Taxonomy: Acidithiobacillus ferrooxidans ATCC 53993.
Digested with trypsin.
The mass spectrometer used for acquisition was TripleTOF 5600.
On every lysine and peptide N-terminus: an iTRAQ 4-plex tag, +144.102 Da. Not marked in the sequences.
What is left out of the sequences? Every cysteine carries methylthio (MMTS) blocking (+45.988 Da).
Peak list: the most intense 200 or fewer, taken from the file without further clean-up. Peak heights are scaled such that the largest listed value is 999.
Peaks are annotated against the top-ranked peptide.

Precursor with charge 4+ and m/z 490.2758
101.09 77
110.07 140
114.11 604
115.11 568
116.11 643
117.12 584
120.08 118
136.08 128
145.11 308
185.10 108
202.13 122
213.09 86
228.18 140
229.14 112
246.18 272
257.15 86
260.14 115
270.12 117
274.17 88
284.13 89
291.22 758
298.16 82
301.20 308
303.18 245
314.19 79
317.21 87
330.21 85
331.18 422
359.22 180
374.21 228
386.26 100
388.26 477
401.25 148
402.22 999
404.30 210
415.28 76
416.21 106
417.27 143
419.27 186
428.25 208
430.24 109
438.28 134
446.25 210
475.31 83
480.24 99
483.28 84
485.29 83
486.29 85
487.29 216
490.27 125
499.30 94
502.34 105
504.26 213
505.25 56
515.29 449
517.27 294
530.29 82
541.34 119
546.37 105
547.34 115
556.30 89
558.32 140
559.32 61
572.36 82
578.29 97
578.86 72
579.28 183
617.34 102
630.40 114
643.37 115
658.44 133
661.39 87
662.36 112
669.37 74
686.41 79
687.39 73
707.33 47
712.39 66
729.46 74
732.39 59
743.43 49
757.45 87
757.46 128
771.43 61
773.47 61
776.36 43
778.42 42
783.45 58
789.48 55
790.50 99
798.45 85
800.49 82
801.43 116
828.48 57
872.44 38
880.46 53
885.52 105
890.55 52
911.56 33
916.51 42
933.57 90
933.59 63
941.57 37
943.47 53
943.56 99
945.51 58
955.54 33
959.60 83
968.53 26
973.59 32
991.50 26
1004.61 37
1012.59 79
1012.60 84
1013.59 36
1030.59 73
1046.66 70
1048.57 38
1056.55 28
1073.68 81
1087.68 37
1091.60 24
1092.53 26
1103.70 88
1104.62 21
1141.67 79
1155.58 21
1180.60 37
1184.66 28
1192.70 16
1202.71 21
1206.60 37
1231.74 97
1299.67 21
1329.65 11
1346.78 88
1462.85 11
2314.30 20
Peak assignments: y(1) +K at 291.22, y(2) +L at 404.30, y(4) +AA at 546.37, y(5) +D at 661.39, y(6) +K at 933.59, y(8) +GI at 1103.70, y(10) +GA at 1231.74, y(11) +D at 1346.78, b(1) +G at 202.13, b(2) +E at 331.18, b(3) +A at 402.22, b(4) +L at 515.29, y(5)-H2O at 643.37, y(9)-H2O 2+ at 578.86, a(2) at 303.18, a(3) at 374.21, tag reporter at 114.11, tag reporter at 115.11, tag reporter at 116.11, tag reporter at 117.12
Interpretation: GEALPDGAGIKDAALK
Confidence: 0.90
Modified residues: only the fixed ones; Monoisotopic mass: 1957.1210 Da; Error: -23.9 ppm; Intensity explained: 37%; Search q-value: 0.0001; Residues whose order the peaks leave open: G7-A8, G9-I10